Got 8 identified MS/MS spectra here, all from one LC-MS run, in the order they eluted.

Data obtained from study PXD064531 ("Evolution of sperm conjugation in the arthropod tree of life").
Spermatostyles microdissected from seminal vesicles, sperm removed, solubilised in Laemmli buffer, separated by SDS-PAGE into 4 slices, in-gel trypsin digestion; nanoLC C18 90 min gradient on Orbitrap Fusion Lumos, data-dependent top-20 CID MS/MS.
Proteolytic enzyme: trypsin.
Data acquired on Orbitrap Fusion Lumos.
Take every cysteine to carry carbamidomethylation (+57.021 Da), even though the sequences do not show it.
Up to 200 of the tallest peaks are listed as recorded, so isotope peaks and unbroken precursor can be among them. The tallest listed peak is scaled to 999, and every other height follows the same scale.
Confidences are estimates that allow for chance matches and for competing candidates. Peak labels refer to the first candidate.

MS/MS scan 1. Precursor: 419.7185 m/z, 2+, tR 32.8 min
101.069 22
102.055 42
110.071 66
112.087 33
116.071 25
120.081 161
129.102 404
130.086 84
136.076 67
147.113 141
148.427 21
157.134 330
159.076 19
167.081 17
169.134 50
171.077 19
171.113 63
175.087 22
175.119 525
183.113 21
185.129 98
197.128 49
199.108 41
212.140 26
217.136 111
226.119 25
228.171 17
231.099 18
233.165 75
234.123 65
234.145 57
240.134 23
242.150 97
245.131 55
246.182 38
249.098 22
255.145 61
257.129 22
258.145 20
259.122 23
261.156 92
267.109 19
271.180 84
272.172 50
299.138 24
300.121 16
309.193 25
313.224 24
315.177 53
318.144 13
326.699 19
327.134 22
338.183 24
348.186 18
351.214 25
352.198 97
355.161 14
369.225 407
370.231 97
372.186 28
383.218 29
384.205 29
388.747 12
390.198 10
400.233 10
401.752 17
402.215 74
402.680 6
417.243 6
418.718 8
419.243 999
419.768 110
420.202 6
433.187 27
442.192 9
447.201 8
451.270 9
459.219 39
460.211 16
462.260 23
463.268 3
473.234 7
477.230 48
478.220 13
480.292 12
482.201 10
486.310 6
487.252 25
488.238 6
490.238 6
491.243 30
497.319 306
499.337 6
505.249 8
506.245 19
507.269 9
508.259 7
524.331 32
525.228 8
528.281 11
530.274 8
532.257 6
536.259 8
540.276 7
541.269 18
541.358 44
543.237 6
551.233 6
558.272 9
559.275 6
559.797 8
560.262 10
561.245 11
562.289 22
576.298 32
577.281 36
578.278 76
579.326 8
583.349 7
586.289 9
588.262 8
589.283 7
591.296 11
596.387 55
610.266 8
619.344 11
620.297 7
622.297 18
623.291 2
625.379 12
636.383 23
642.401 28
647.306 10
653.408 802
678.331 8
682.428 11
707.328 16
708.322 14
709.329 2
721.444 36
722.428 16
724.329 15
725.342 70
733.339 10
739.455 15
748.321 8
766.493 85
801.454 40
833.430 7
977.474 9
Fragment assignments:
147.113 → y1
390.198 → y3
491.243 → y4
725.342 → y6
261.156 → b2
348.186 → b3
578.278 → b5
129.102 → y1-H2O
130.086 → y1-NH3
372.186 → y3-H2O
473.234 → y4-H2O
561.245 → y5-NH3
707.328 → y6-H2O
708.322 → y6-NH3
560.262 → b5-H2O
233.165 → a2
102.055 → imm. E
120.081 → imm. F
709.329 → y6-NH3 iso1
Putative IDs:
1) IFSTENK (0.90)
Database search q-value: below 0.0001; Observed mass: 837.422 Da
Likely interfering peptide: AIGVKPPR, 2+, precursor 419.27. Ions: y1 175.119, b2 185.129, b3 242.150, y2 272.172, y3 369.225, y4 497.319, y5 596.387, y6 653.408, y7 766.493

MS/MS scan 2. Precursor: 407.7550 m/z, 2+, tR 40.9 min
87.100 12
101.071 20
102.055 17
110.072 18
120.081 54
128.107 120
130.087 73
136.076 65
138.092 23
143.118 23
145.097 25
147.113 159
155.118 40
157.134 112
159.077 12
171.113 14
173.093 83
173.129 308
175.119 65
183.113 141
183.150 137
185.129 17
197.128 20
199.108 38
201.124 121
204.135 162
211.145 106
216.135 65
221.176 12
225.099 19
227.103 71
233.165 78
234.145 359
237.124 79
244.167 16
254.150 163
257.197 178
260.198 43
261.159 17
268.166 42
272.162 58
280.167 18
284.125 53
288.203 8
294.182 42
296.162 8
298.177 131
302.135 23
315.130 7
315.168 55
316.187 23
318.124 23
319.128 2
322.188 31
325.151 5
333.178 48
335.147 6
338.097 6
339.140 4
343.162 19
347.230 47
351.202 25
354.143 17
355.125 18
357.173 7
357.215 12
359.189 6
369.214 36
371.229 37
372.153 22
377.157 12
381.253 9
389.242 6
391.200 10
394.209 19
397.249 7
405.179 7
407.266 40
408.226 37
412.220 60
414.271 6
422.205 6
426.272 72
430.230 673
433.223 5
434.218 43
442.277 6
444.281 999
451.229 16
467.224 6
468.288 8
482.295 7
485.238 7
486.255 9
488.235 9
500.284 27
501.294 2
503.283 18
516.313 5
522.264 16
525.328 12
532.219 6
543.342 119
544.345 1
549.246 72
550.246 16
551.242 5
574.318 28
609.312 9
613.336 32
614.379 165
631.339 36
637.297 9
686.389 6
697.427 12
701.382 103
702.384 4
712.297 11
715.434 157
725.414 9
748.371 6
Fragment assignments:
147.113 → y1
234.145 → y2
347.230 → y3
444.281 → y4
715.434 → y7
201.124 → b2
272.162 → b3
371.229 → b4
130.087 → y1-NH3
216.135 → y2-H2O
426.272 → y4-H2O
697.427 → y7-H2O
183.113 → b2-H2O
254.150 → b3-H2O
173.129 → a2
244.167 → a3
143.118 → internal AV-CO
145.097 → internal TA-CO
171.113 → internal AV
173.093 → internal TA
183.150 → internal PI-CO
197.128 → internal VP
211.145 → internal PI
268.166 → internal AVP
280.167 → internal PIS-H2O
298.177 → internal PIS
369.214 → internal TAVP
Putative IDs:
1) VTAVPISK (0.99)
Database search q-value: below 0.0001; Observed mass: 813.495 Da
Likely interfering peptide: LSAIPEGK, 2+, precursor 407.74. Ions: y2 204.135, y3 333.178, y4 430.230, b5 482.295, y7 701.382

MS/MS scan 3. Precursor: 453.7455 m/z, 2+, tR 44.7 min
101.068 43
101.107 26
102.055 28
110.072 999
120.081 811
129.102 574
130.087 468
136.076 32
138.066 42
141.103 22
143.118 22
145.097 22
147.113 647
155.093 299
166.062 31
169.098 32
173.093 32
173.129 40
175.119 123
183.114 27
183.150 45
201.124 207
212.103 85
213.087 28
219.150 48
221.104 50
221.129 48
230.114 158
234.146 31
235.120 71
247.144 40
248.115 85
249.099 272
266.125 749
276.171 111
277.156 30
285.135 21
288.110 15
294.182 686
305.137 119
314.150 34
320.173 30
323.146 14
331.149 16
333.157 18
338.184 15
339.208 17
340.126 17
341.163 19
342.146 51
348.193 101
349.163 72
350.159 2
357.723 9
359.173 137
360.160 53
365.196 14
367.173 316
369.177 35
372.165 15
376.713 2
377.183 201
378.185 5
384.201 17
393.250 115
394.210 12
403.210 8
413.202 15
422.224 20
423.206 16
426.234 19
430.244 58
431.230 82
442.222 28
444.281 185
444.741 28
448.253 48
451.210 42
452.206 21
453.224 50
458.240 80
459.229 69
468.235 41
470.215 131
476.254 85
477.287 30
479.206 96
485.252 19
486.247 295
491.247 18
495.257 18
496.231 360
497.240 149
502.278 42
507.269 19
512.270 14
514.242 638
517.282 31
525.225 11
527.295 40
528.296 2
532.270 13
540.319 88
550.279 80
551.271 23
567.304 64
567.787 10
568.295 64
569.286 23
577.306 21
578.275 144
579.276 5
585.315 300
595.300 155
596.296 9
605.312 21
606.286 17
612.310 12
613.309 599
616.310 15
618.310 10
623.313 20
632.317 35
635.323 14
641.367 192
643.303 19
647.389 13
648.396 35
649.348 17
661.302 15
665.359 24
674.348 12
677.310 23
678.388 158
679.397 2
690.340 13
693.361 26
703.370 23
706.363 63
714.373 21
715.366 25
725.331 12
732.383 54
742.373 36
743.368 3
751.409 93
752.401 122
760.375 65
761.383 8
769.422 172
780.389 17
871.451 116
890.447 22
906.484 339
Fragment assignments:
147.113 → y1
294.182 → y2
393.250 → y3
540.319 → y4
641.367 → y5
769.422 → y6
266.125 → b2
367.173 → b3
514.242 → b4
613.309 → b5
760.375 → b6
129.102 → y1-H2O
130.087 → y1-NH3
276.171 → y2-H2O
277.156 → y2-NH3
751.409 → y6-H2O
752.401 → y6-NH3
248.115 → b2-H2O
249.099 → b2-NH3
349.163 → b3-H2O
496.231 → b4-H2O
595.300 → b5-H2O
742.373 → b6-H2O
486.247 → a4
585.315 → a5
732.383 → a6
444.741 → parent-H2O 2+
906.484 → parent
212.103 → internal QT-H2O
219.150 → internal FV-CO
230.114 → internal QT
247.144 → internal FV
348.193 → internal TFV
359.173 → internal QTF-H2O
377.183 → internal QTF
394.210 → internal FVF
476.254 → internal QTFV
495.257 → internal TFVF
101.107 → imm. K
110.072 → imm. H
120.081 → imm. F
378.185 → internal QTF iso1
761.383 → b6 iso1
Putative IDs:
1) HQTFVFK (0.99)
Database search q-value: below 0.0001; Observed mass: 905.476 Da

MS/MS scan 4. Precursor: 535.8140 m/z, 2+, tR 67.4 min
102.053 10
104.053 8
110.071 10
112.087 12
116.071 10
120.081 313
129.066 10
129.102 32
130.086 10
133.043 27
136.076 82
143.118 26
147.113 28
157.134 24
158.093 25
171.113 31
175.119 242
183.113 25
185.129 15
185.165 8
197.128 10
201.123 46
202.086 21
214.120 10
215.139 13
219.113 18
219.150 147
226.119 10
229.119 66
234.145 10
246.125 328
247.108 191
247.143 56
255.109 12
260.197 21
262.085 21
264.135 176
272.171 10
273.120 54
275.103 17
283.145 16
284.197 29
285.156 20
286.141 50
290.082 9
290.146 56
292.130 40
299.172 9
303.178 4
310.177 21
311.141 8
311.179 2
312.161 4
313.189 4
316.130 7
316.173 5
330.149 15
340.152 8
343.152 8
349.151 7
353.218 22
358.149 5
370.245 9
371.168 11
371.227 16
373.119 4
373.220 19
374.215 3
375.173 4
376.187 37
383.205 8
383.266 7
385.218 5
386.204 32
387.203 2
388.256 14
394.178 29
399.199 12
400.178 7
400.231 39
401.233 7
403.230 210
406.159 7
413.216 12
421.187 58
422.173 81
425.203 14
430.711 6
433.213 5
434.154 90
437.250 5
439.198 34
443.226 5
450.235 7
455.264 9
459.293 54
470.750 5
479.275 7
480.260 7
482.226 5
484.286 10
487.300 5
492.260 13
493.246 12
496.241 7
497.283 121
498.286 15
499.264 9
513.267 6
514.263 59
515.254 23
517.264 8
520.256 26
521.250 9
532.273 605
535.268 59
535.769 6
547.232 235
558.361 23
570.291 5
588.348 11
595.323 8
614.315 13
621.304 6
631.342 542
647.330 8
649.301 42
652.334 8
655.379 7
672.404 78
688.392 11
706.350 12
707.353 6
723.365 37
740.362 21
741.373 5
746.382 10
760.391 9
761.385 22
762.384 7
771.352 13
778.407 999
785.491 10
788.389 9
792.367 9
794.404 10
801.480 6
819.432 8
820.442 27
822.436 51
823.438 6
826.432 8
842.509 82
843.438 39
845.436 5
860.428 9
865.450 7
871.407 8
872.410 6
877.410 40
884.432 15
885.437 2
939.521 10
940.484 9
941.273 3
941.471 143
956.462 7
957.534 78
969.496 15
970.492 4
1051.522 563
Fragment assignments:
147.113 → y1
260.197 → y2
388.256 → y3
459.293 → y4
558.361 → y5
672.404 → y6
785.491 → y7
842.509 → y8
957.534 → y9
479.275 → y9 2+
229.119 → b2
286.141 → b3
513.267 → b5
129.102 → y1-H2O
130.086 → y1-NH3
370.245 → y3-H2O
371.227 → y3-NH3
655.379 → y6-NH3
939.521 → y9-H2O
496.241 → b5-NH3
794.404 → b8-NH3
201.123 → a2
Putative IDs:
1) LDGLNVAQIK (0.90)
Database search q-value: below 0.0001; Observed mass: 1069.613 Da
Likely interfering peptide: QYFVEIDR, 2+, precursor 535.27. Ions: y1 175.119, y2 290.146, b2 292.130, y3 403.230, b3 439.198, y4 532.273, y5 631.342, y6 778.407, y7 941.471

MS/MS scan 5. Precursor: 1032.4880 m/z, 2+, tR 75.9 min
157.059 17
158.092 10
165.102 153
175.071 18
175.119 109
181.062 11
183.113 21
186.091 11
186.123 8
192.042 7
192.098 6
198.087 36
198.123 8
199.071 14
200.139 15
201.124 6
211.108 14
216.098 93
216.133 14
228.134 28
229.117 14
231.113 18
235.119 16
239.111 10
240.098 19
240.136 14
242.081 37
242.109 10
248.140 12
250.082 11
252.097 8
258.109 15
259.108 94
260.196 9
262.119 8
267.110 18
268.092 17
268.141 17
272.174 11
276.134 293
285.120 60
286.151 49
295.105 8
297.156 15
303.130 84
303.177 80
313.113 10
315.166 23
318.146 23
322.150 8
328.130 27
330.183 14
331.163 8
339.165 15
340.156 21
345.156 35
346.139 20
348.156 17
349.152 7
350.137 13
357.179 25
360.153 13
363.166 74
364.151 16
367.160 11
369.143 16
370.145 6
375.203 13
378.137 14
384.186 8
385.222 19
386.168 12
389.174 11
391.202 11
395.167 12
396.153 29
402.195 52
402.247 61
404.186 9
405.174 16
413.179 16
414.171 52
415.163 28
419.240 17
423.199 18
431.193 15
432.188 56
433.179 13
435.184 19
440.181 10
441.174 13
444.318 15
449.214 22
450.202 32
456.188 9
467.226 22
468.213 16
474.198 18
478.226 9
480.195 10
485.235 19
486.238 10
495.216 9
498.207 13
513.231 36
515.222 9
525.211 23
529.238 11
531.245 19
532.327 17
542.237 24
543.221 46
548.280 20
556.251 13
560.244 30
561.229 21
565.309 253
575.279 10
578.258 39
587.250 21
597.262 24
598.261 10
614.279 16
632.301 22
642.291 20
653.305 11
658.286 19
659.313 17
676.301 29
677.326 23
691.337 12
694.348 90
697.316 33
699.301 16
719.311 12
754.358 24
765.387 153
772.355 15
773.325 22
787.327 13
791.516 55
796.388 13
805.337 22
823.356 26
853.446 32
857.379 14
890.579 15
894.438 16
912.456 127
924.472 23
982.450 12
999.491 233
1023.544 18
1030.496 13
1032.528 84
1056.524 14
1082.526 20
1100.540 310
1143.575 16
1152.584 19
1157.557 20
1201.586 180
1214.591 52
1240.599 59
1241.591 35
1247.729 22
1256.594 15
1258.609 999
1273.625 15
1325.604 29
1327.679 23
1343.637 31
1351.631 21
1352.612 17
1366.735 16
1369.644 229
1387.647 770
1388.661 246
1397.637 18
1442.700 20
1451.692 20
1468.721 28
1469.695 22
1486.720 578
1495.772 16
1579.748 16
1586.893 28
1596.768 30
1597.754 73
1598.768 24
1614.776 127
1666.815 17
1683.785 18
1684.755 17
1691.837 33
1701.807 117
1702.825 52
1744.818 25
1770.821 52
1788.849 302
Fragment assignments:
175.119 → y1
303.177 → y2
402.247 → y3
565.309 → y4
694.348 → y5
765.387 → y6
912.456 → y7
999.491 → y8
1100.540 → y9
1201.586 → y10
1258.609 → y11
1387.647 → y12
1486.720 → y13
1614.776 → y14
1701.807 → y15
1788.849 → y16
276.134 → b2
363.166 → b3
450.202 → b4
578.258 → b5
677.326 → b6
158.092 → y1-NH3
286.151 → y2-NH3
385.222 → y3-NH3
548.280 → y4-NH3
1082.526 → y9-H2O
1240.599 → y11-H2O
1369.644 → y12-H2O
1469.695 → y13-NH3
1596.768 → y14-H2O
1597.754 → y14-NH3
1683.785 → y15-H2O
1770.821 → y16-H2O
259.108 → b2-NH3
345.156 → b3-H2O
346.139 → b3-NH3
432.188 → b4-H2O
560.244 → b5-H2O
561.229 → b5-NH3
659.313 → b6-H2O
1352.612 → b13-H2O
248.140 → a2
157.059 → internal SS-H2O
175.071 → internal SS
198.087 → internal QS-H2O
200.139 → internal QV-CO
201.124 → internal VE-CO
211.108 → internal VE-H2O
216.098 → internal QS
228.134 → internal QV
229.117 → internal VE
285.120 → internal QSS-H2O
297.156 → internal SQV-H2O
303.130 → internal QSS
315.166 → internal SQV
339.165 → internal QVE-H2O
348.156 → internal FAE
357.179 → internal QVE
364.151 → internal AEY
1388.661 → y12 iso1
1598.768 → y14-NH3 iso1
Putative IDs:
1) FQSSQVEGTTSFAEYVQR (0.99)
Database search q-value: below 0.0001; Observed mass: 2062.961 Da

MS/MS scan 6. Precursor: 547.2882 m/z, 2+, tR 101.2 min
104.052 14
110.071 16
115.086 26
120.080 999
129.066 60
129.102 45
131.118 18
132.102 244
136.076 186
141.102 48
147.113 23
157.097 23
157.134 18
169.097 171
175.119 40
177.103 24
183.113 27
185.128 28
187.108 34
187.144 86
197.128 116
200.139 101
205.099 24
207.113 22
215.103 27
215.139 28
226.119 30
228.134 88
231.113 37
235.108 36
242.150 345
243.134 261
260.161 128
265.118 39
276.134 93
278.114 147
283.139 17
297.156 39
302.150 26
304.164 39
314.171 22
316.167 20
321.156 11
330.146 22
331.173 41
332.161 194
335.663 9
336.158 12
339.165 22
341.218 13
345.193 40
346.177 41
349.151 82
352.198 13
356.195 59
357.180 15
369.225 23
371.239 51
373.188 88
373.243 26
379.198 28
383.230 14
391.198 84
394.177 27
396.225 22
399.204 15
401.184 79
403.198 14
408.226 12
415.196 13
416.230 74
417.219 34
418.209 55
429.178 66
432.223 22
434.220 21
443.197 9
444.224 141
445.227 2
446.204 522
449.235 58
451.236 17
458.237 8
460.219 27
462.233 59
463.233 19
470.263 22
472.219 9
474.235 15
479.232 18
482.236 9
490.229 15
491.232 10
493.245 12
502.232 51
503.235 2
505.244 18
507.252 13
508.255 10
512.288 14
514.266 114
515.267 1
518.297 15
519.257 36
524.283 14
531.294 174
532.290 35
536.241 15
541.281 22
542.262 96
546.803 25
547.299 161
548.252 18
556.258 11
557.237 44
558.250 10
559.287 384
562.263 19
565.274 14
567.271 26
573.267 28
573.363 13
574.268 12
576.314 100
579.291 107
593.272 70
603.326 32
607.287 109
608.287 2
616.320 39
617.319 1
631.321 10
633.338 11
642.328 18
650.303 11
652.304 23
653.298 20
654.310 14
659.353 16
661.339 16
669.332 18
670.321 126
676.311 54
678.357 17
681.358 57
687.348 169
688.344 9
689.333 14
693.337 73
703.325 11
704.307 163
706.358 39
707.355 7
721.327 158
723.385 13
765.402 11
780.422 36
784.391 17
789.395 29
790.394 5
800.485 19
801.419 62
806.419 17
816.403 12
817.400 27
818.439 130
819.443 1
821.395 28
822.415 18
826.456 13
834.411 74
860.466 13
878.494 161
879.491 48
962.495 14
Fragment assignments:
132.102 → y1
260.161 → y2
373.243 → y3
818.439 → y7
129.066 → b2
276.134 → b3
373.188 → b4
444.224 → b5
607.287 → b6
721.327 → b7
834.411 → b8
242.150 → y2-H2O
243.134 → y2-NH3
470.263 → y4-NH3
801.419 → y7-NH3
703.325 → b7-H2O
704.307 → b7-NH3
816.403 → b8-H2O
345.193 → a4
416.230 → a5
579.291 → a6
693.337 → a7
806.419 → a8
302.150 → internal GFP
316.167 → internal FPA
332.161 → internal PAY
349.151 → internal AYN
356.195 → internal NLQ
391.198 → internal YNL
446.204 → internal PAYN
462.233 → internal AYNL
519.257 → internal YNLQ
559.287 → internal PAYNL
687.348 → internal PAYNLQ
120.080 → imm. F
136.076 → imm. Y
445.227 → b5 iso1
463.233 → internal AYNL iso1
608.287 → b6 iso1
819.443 → y7 iso1
Putative IDs:
1) AGFPAYNLQL (0.99)
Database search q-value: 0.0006; Observed mass: 1092.562 Da

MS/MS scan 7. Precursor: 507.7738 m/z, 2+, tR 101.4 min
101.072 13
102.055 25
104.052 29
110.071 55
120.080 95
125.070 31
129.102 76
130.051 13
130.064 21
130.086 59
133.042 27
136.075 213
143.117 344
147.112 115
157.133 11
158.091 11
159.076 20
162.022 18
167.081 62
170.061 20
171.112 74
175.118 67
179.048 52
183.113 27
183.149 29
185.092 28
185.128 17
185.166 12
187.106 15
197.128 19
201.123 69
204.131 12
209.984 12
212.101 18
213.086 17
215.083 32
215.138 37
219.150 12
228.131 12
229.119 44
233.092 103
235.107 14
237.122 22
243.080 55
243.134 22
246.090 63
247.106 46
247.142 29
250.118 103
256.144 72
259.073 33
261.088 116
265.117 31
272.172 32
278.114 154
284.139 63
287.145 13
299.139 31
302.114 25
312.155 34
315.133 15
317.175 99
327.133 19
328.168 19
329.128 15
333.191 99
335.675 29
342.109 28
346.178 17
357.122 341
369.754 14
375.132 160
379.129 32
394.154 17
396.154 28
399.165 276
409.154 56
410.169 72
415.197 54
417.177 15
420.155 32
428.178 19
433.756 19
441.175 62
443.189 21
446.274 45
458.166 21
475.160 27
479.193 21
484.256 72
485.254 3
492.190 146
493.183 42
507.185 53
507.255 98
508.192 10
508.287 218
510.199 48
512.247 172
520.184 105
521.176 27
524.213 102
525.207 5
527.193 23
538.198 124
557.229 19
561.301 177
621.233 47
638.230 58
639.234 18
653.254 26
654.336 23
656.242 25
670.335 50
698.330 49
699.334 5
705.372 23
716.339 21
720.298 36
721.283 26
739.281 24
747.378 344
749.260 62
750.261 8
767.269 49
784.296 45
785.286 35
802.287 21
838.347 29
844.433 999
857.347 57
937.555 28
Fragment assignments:
147.112 → y1
333.191 → y2
446.274 → y3
561.301 → y4
747.378 → y5
844.433 → y6
171.112 → b2
129.102 → y1-H2O
130.086 → y1-NH3
143.117 → a2
399.165 → internal PWD
415.197 → internal WDL
512.247 → internal LPWD
698.330 → internal PWDLW
699.334 → internal PWDLW iso1
Putative IDs:
1) GLPWDLWK (0.99)
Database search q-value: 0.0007; Observed mass: 1013.533 Da

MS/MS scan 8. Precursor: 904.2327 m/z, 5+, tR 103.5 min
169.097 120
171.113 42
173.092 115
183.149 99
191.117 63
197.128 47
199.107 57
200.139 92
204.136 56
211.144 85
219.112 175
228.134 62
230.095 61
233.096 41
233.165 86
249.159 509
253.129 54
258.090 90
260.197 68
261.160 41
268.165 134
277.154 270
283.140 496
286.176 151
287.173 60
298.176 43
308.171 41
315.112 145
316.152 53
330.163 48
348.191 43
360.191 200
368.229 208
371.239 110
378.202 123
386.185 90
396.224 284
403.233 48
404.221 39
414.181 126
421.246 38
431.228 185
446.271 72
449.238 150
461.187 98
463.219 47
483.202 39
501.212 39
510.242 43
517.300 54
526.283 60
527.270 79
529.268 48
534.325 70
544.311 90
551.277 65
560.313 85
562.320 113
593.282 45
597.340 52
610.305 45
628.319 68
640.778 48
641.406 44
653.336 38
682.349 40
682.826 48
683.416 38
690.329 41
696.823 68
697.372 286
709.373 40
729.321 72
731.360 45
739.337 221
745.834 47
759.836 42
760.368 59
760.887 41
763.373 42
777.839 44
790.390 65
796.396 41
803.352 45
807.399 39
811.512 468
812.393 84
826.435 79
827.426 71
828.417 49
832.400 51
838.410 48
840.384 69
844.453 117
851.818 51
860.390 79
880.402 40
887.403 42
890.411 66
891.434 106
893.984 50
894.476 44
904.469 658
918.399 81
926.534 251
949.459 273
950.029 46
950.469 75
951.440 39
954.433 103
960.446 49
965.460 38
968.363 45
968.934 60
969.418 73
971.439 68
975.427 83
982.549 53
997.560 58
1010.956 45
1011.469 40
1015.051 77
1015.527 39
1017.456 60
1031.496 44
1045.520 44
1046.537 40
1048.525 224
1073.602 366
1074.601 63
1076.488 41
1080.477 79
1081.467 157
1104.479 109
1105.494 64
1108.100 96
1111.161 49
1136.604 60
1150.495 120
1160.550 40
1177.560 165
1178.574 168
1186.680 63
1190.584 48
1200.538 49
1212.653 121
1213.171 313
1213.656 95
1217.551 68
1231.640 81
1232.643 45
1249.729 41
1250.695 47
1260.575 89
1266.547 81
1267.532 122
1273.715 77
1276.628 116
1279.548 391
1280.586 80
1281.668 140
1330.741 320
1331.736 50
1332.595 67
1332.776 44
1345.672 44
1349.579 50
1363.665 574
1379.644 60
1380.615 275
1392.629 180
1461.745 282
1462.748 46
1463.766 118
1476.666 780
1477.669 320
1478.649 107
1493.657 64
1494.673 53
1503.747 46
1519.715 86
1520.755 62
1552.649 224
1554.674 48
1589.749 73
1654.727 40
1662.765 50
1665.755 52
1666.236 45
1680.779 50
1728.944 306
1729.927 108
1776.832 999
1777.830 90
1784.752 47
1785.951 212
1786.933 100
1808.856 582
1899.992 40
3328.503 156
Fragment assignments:
260.197 → y2
446.271 → y3
560.313 → y4
697.372 → y5
812.393 → y6
949.459 → y7
1048.525 → y8
1177.560 → y9
1276.628 → y10
1363.665 → y11
682.349 → y11 2+
760.368 → y13 2+
840.384 → y14 2+
1776.832 → y15
968.934 → y16 2+
3328.503 → y28
1380.615 → y36 3+
277.154 → b2
378.202 → b3
449.238 → b4
562.320 → b5
844.453 → b8
1031.496 → y8-NH3
1160.550 → y9-NH3
1345.672 → y11-H2O
1662.765 → y14-NH3
880.402 → y15-NH3 2+
1081.467 → y18-NH3 2+
360.191 → b3-H2O
431.228 → b4-H2O
544.311 → b5-H2O
826.435 → b8-H2O
827.426 → b8-NH3
1519.715 → b27-NH3 2+
249.159 → a2
534.325 → a5
268.165 → internal LTA-H2O
283.140 → internal PAN
286.176 → internal LTA
315.112 → internal PCG
396.224 → internal LPAN
414.181 → internal PCGV
501.212 → internal PCGVS
653.336 → internal PTIFGH
950.469 → y7 iso1
1777.830 → y15 iso1
Putative IDs:
1) YLTALPANIMTPTIFGHHCAEELCPCGVSVEVHDHNWIK (0.90)
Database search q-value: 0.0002; Observed mass: 4516.127 Da
Likely interfering peptide: TGKPLSVELGPGIMGSIFDGIQRPLK, 3+, precursor 904.17. Ions: y5 641.406, y7 811.512, y8 926.534, b10 982.549, y9 1073.602, y10 1186.680, y11 1273.715, y12 1330.741, y16 1728.944, y17 1785.951